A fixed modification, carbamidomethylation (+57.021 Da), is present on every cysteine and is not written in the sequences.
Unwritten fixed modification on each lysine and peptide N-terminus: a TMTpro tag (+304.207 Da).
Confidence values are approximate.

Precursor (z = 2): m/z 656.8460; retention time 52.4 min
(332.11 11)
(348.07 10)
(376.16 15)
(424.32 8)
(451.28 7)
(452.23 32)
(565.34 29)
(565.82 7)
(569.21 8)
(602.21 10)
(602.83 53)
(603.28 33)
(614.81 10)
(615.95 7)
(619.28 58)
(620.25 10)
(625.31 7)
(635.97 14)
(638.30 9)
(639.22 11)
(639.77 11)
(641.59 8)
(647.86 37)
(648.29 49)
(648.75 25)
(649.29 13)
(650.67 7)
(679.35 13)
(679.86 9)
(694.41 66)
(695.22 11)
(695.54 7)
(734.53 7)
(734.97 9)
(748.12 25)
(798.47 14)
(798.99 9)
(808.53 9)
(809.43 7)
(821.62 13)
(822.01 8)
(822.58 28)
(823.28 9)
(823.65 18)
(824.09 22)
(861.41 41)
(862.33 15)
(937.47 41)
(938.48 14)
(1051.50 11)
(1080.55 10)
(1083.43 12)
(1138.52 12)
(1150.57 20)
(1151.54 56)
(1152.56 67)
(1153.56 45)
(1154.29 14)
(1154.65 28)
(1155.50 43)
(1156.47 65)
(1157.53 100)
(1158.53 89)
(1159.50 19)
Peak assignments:
y(3)	376.16
y(5)	619.28
y(7)	861.41
b(1)	452.23
b(2)	565.34
b(3)	694.41
b(4)	808.53
b(5)	937.47
b(6)	1051.50
b(7)	1138.52
y(5)-17	602.21
a(1)	424.32
p-18(2+)	648.29
y(5) isotope	620.25
b(3) isotope	695.22
y(7) isotope	862.33
b(5) isotope	938.48
Possible peptides: {"FLENENSR": "99%"}
PTMs: only the fixed ones
Calculated monoisotopic mass: 1311.6744 Da
Mass error: +2.3 ppm
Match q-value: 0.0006
Measured neutral mass: 1311.677 Da

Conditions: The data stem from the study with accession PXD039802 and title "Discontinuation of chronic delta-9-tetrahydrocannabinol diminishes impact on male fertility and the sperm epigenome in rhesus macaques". The sample was sourced from Macaca mulatta. Cleaved with trypsin. Instrument of acquisition: Orbitrap Fusion. Fragment tolerance: 0.5 m/z.